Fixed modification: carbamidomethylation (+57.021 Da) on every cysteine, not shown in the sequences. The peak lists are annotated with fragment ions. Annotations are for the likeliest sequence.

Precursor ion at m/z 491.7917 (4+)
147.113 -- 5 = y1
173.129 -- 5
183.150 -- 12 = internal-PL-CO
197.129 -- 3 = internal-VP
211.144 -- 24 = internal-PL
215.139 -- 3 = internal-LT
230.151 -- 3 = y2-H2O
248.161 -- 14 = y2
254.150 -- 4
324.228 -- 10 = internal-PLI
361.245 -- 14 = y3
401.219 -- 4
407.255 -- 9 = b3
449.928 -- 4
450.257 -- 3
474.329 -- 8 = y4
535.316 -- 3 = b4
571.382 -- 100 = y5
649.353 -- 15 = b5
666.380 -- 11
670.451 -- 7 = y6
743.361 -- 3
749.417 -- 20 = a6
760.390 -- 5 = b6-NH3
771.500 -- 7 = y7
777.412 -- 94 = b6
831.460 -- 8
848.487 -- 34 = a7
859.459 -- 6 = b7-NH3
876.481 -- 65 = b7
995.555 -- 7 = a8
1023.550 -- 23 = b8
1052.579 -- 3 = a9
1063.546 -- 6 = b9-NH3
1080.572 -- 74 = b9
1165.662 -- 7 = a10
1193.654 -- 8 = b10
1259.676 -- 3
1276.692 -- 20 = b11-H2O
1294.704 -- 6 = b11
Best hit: RLHQNQVFGLTVPLITK
Assignment confidence: very strong, 99%
Mods: none; Chemical formula: C90H150N26O23; Mass error: +0.5 ppm; Share of listed intensity explained: 93%; Stretches of unproven order: R1-H3

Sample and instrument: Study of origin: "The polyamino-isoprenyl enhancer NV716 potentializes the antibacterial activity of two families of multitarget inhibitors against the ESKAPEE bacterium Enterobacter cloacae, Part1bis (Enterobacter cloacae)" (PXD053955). Origin (species): Enterobacter cloacae. Protease used: trypsin. Source instrument: Q Exactive Plus. Multiply charged fragments may be listed at their singly charged m/z, since the data were charge-deconvoluted.